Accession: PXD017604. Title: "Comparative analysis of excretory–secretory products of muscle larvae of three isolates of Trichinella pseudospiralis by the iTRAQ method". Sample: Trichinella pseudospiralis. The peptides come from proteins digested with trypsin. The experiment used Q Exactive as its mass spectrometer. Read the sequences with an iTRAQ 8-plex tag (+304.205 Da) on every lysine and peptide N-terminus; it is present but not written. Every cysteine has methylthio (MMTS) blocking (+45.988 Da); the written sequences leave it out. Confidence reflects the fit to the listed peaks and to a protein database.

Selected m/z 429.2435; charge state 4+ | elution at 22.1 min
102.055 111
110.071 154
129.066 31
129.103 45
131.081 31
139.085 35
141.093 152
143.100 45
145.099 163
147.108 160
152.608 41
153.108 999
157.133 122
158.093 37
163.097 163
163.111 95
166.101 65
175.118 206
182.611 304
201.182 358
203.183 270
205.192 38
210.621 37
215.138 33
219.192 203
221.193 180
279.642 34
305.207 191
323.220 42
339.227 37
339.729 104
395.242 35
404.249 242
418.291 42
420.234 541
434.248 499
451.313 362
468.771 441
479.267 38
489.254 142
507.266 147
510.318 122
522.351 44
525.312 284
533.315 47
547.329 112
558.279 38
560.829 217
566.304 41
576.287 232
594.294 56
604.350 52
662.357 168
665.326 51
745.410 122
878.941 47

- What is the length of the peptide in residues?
  Peptide length = 10 residues.

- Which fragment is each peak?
  175.118 is y1 +R, 339.729 is y3^2 +AK, 404.249 is y4^2 +E, 468.771 is y5^2 +E, 525.312 is y6^2 +L, 560.829 is y7^2 +A, 604.350 is y8^2 +S, 420.234 is b1 +D, 507.266 is b2 +S, 594.294 is b3 +S, 665.326 is b4 +A, 158.093 is y1-17, 395.242 is y4-18^2, 489.254 is b2-18, 576.287 is b3-18, 479.267 is a2, 566.304 is a3, 102.055 is immonium E, 305.207 is intact tag

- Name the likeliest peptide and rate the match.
  #1 DSSALEEAKR 0.99

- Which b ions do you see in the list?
  b1, b2, b3 and b4.

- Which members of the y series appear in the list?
  y1, y3, y4, y5, y6, y7 and y8.

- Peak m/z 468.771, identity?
  The peak at m/z 468.771 is assigned to y5^2, which represents the last 5 residues (EEAKR), charge 2+.